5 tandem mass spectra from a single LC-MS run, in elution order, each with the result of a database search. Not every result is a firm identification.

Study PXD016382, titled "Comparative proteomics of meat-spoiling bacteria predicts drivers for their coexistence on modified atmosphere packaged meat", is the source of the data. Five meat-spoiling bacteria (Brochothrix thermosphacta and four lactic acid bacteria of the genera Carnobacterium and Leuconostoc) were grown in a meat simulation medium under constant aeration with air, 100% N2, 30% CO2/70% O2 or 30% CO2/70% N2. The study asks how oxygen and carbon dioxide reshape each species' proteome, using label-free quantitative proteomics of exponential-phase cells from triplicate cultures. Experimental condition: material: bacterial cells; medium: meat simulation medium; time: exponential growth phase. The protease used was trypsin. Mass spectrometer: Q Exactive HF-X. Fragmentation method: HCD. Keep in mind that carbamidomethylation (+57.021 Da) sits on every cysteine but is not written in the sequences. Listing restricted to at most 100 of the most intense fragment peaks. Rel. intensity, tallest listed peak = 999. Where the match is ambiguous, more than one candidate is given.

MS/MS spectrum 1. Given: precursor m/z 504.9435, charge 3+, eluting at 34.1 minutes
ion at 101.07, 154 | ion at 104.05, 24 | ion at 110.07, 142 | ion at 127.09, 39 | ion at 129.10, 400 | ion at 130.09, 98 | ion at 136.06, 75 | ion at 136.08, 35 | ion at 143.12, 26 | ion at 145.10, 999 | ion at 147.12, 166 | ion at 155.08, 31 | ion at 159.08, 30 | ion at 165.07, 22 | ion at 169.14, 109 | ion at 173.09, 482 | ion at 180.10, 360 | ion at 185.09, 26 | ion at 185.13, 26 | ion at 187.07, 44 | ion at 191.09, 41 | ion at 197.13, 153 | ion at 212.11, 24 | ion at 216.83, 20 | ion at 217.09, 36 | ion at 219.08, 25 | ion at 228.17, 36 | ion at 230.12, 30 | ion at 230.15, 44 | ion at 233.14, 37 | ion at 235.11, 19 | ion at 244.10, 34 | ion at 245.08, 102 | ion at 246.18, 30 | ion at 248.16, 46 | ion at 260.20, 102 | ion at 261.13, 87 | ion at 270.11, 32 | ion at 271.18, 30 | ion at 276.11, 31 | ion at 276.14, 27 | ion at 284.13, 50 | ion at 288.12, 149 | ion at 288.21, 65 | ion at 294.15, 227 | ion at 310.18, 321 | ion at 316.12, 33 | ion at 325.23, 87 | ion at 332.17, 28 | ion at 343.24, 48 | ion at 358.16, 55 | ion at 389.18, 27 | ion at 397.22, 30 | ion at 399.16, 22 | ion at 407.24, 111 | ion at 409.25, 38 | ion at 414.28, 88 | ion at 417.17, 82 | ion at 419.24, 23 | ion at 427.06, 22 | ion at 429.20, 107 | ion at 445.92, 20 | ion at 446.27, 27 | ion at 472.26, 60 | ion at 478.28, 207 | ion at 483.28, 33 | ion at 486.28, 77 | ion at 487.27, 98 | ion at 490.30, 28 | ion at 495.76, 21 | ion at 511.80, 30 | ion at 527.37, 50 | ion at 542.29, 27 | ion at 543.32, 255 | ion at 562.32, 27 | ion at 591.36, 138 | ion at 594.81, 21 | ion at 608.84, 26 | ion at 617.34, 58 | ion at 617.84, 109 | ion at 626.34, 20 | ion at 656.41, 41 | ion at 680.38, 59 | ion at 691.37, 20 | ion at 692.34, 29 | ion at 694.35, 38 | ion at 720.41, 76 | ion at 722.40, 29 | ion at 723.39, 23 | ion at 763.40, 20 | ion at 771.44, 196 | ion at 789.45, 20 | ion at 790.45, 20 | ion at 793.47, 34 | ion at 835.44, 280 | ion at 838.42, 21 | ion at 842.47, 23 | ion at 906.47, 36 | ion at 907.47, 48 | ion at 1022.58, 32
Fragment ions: y1 +K (147.12), y2 +L (260.20), y4 +GE (446.27), y5 +P (543.32), y6 +H (680.38), y7 +L (793.47), y9 +TQ (1022.58), y9(2+) (511.80), y10(2+) +T (562.32), y11(2+) +Q (626.34), b2 +LM(ox) (261.13), y1-H2O (129.10), y1-NH3 (130.09), y11-H2O(2+) (617.34), y11-NH3(2+) (617.84), b2-CH4SO (197.13), a2 (233.14), parent-CH4SO(3+) (483.28), immonium Q (101.07), immonium M (104.05), immonium H (110.07)
Assignment: LM(ox)QTTQLHPGELK as its M+1 isotope (confidence 99%)

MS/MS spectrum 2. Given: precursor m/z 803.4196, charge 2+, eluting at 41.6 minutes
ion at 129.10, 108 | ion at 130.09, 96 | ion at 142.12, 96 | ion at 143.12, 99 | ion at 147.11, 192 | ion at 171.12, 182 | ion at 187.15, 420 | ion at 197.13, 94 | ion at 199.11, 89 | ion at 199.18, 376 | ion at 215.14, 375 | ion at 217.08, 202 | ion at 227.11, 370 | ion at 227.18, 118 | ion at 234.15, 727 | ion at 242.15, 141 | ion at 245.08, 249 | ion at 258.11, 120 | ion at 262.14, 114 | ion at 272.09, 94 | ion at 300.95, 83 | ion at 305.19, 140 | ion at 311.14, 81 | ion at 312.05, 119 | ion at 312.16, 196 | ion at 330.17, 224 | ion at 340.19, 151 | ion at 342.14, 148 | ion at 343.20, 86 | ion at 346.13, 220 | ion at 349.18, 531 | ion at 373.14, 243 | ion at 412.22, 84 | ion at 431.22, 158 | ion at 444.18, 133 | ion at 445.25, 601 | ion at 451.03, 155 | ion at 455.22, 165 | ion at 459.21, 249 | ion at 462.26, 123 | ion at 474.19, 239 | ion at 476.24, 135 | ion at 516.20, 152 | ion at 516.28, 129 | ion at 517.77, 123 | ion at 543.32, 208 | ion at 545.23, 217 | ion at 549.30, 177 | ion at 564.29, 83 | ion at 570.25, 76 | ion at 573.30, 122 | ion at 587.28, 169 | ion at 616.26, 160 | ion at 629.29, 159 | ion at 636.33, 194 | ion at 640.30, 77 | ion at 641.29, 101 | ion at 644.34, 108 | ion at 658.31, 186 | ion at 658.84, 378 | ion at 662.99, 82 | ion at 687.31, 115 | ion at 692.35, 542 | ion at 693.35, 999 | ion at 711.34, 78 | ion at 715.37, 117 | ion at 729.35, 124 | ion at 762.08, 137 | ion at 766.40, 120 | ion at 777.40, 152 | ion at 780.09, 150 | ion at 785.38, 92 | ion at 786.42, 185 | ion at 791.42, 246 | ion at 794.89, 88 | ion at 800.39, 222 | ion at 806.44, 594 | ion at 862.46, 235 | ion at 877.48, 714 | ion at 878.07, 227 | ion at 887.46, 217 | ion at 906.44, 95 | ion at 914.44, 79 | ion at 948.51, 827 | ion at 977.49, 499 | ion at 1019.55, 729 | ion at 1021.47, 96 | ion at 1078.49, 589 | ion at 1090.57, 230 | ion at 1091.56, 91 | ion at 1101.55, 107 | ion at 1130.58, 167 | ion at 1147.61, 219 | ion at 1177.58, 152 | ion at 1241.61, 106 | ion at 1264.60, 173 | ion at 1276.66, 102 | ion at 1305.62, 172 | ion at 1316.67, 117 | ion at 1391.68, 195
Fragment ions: y1 +K (147.11), y2 +S (234.15), y3 +N(deam) (349.18), y4 +L (462.26), y5 +S (549.30), y6 +S (636.33), y7 +G (693.35), y8 +L (806.44), y9 +A (877.48), y10 +A (948.51), y11 +A (1019.55), y12 +Q (1147.61), y13 +E (1276.66), y14 +D (1391.68), b2 +IT (215.14), b3 +D (330.17), b4 +E (459.21), b5 +Q (587.28), b6 +A (658.31), b7 +A (729.35), b8 +A (800.39), y1-H2O (129.10), y1-NH3 (130.09), y12-NH3 (1130.58), b2-H2O (197.13), b3-H2O (312.16), b5-NH3 (570.25), b6-H2O (640.30), b6-NH3 (641.29), b7-H2O (711.34), a2 (187.15), a4 (431.22), internal-LG-CO (143.12), internal-LG (171.12), internal-TD (217.08), internal-ALG (242.15), internal-DE (245.08), internal-EQ (258.11), internal-TDE (346.13), internal-DEQ (373.14), internal-DEQA (444.18), internal-TDEQ (474.19)
Assignment: ITDEQAAALGSSLN(deam)SK (confidence 99%)

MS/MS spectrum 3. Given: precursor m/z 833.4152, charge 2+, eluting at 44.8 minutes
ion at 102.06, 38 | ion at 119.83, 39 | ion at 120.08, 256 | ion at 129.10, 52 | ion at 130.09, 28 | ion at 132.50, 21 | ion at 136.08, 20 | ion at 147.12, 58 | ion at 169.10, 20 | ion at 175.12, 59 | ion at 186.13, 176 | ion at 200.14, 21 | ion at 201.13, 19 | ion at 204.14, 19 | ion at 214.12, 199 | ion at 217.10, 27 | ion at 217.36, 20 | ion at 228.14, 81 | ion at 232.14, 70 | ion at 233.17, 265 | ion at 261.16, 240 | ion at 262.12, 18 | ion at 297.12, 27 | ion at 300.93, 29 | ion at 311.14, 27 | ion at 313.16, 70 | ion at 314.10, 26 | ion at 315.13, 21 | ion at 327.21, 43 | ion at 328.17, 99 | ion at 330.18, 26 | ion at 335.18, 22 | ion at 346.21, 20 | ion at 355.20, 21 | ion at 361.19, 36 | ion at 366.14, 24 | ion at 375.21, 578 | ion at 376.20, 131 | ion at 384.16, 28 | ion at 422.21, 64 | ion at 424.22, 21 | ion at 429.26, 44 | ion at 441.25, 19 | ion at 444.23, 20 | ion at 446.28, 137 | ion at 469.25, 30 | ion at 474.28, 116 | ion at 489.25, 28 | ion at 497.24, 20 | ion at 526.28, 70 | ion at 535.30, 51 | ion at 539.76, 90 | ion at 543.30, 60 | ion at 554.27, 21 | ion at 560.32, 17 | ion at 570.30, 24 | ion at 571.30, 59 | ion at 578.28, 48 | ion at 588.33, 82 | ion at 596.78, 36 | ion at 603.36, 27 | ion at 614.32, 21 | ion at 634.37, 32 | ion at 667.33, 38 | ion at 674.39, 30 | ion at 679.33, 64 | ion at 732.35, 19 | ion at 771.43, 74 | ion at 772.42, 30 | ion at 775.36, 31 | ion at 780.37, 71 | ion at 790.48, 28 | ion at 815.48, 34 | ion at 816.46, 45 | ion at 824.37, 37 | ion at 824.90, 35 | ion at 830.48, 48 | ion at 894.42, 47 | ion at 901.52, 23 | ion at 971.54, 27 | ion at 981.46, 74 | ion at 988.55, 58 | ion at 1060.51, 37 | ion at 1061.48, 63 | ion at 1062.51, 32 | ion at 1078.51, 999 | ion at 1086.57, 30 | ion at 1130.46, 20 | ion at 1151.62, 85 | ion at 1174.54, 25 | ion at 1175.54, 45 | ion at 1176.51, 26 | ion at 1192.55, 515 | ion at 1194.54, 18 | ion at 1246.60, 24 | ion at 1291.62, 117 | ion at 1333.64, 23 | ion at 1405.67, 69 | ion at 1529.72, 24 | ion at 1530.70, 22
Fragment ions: y1 +R (175.12), y4 +W(ox)SN (578.28), y5 +T (679.33), y6 +T (780.37), y7 +N (894.42), y8 +S (981.46), y9 +P (1078.51), y9(2+) (539.76), y10 +N (1192.55), y10(2+) (596.78), y11 +V (1291.62), y12 +N (1405.67), b2 +FL (261.16), b3 +N (375.21), b4 +V (474.28), b5 +N (588.33), y9-H2O (1060.51), y9-NH3 (1061.48), y10-H2O (1174.54), b5-NH3 (571.30), a2 (233.17), a4 (446.28), a5 (560.32), parent-NH3(2+) (824.90), internal-NV-CO (186.13), internal-LN-CO (200.14), internal-NV (214.12), internal-LN (228.14), internal-LNV (327.21), internal-NVN (328.17), internal-LNVN (441.25), immonium F (120.08)
Assignment: FLNVNPSNTTW(ox)SNR (confidence 75%); alternatively another sequence or form (confidence 25%)

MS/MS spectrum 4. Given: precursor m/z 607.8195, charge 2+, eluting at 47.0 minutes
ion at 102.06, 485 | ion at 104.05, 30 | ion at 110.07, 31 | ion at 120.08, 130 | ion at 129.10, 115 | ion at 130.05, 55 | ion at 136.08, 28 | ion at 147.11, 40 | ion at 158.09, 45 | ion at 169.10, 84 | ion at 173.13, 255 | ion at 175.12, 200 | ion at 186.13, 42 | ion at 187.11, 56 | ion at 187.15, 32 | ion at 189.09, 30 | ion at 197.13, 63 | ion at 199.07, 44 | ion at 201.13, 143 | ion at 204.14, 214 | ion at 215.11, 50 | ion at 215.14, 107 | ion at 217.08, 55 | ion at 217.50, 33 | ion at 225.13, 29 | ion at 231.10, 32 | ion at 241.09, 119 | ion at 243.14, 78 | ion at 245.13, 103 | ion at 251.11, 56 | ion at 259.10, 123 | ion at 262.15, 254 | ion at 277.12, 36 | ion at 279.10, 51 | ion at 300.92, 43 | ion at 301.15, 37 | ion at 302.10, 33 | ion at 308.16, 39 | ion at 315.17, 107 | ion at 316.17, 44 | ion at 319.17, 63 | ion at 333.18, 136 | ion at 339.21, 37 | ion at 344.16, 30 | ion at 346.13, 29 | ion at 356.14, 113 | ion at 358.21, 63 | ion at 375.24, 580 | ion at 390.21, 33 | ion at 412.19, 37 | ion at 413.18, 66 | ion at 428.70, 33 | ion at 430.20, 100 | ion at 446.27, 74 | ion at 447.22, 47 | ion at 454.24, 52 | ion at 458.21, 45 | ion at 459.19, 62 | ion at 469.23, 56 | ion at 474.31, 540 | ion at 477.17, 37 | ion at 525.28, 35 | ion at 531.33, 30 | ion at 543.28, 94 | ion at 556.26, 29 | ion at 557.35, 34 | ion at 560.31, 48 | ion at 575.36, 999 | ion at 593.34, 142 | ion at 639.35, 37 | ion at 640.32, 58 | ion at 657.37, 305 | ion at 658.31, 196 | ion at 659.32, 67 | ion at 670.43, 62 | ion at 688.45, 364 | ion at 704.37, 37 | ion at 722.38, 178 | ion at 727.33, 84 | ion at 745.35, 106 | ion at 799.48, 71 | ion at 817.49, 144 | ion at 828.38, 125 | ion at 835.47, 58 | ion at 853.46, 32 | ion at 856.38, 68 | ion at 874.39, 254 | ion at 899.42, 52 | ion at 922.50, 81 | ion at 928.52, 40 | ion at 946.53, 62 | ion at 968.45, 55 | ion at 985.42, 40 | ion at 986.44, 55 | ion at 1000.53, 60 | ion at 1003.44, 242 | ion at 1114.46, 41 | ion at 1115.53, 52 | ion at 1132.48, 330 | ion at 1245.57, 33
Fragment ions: y1 +K (147.11), y2 +G (204.14), y3 +D (319.17), y4 +Q (447.22), y5 +L (560.31), y6 +P (657.37), y8 +N(-nh3)V (853.46), y9 +F (1000.53), b2 +VD (215.11), b4 +FN(-nh3) (459.19), y1-H2O (129.10), y2-H2O (186.13), y3-H2O (301.15), y4-NH3 (430.20), y5-NH3 (543.28), y6-H2O (639.35), b3-H2O (344.16), a2 (187.11), immonium F (120.08)
Assignment: VDFN(-nh3)VPLQDGK (confidence 40%); alternatively another sequence or form (confidence 60%)

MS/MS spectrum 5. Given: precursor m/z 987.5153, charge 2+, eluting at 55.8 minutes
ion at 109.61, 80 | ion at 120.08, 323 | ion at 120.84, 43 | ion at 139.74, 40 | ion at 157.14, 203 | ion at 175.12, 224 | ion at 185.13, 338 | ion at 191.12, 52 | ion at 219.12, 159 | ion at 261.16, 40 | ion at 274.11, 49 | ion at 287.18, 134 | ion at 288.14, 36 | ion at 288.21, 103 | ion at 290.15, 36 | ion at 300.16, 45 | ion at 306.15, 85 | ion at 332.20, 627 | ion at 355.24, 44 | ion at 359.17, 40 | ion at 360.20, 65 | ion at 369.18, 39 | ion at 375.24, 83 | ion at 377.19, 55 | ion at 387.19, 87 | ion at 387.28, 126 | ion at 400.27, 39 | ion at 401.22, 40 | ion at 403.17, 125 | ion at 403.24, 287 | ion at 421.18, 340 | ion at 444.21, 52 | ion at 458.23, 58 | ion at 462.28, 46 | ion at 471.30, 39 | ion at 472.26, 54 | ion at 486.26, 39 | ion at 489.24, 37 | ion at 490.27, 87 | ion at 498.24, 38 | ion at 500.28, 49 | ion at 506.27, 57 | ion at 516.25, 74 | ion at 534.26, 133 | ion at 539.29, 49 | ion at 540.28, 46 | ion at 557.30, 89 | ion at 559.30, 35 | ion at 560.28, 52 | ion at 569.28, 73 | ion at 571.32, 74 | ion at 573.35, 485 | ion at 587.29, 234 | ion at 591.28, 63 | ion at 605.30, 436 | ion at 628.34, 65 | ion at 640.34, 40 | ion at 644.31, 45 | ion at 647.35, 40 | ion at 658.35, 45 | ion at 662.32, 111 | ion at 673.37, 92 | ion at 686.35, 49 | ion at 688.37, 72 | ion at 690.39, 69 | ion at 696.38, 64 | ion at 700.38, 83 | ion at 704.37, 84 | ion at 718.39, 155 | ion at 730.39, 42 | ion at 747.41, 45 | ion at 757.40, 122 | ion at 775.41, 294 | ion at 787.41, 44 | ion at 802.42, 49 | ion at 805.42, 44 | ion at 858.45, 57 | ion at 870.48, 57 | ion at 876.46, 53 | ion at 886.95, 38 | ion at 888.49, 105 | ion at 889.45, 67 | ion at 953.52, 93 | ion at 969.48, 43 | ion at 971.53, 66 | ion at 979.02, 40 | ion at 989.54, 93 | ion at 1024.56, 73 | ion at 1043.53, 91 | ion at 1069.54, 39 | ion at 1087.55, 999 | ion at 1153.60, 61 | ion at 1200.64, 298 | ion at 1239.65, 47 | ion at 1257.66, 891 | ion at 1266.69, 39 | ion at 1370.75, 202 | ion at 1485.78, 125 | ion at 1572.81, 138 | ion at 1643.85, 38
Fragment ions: y1 +R (175.12), y4 +TYT (540.28), y6 +GV (696.38), y9 +GTV (953.52), y10 +A (1024.56), y11 +E (1153.60), y12 +L (1266.69), y16(2+) (886.95), b7-H2O (802.42)
Assignment: LSVDEYLEAGTVGVTYTR as its M+1 isotope (confidence 75%); alternatively another sequence or form (confidence 25%)